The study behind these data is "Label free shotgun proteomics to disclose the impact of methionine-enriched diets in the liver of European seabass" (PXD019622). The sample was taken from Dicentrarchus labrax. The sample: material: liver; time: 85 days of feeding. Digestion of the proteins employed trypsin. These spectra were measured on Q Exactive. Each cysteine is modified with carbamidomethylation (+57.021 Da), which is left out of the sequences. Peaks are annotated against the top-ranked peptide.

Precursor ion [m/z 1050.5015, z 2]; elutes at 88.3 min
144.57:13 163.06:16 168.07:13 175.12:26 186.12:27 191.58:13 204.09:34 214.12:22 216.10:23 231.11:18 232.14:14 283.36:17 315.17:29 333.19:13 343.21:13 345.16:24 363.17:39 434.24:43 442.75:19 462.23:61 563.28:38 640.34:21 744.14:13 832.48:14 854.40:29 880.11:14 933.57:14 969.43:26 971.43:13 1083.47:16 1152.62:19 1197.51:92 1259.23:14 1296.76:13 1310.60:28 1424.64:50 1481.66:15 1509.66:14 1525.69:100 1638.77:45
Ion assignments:
175.12 → y1
232.14 → y2
333.19 → y3
563.28 → y5
854.40 → y7
969.43 → y8
1083.47 → y9
1197.51 → y10
1310.60 → y11
1424.64 → y12
1525.69 → y13
363.17 → b3
462.23 → b4
1638.77 → b14
231.11 → b2-H2O
345.16 → b3-H2O
434.24 → a4
186.12 → NV-CO internal
214.12 → NV internal
216.10 → TN internal
315.17 → TNV internal
First choice: FTNVITNINNDYQTETGR
Certainty: very high
Mods: none
Elemental formula: C89H138N26O33
Theoretical neutral mass: 2098.9920 Da
Explained intensity: 72%
Bond coverage: 14 of 17
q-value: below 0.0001
Measured neutral mass: 2098.988 Da